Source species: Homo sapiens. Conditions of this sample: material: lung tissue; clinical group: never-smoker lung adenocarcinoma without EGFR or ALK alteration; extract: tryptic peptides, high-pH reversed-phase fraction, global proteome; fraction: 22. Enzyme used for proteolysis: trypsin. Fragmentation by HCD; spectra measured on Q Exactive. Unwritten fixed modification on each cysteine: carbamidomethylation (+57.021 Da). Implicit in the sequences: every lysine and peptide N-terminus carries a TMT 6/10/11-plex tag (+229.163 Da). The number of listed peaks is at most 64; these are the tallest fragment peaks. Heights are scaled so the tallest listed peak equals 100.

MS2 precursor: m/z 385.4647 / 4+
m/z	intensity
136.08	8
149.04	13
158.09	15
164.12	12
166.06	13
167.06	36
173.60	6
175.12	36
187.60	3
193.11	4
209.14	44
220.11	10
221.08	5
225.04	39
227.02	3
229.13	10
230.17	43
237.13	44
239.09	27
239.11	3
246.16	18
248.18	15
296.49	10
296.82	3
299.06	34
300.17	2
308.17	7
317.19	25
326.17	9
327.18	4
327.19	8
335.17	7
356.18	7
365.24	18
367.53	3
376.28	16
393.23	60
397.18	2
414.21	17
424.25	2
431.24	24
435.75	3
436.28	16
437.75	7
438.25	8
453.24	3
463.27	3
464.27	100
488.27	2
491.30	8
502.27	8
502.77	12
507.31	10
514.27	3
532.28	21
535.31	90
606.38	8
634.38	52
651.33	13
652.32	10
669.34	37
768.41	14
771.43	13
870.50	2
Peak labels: 175.12 y1; 246.16 y2; 317.19 y3; 431.24 y4; 532.28 y5; 669.34 y6; 335.17 y6++; 768.41 y7; 453.24 y8++; 502.77 y9++; 393.23 b1; 464.27 b2; 535.31 b3; 634.38 b4; 771.43 b5; 870.50 b6; 435.75 b6++; 158.09 y1-NH3; 229.13 y2-NH3; 300.17 y3-NH3; 414.21 y4-NH3; 514.27 y5-H2O; 651.33 y6-H2O; 652.32 y6-NH3; 326.17 y6-H2O++; 365.24 a1; 436.28 a2; 507.31 a3; 606.38 a4; 209.14 int(VH-CO); 237.13 int(VH); 239.11 int(HT); 308.17 int(AVH); 136.08 immonium Y; 230.17 intact tag
Best hit: YAAVHVHTNAAR
Match probability: 0.99
Modifications: only the fixed ones; Calculated monoisotopic mass: 1537.8316 Da; Precursor mass error: -1.3 ppm; Intensity explained: 72%; Residues whose order the peaks leave open: none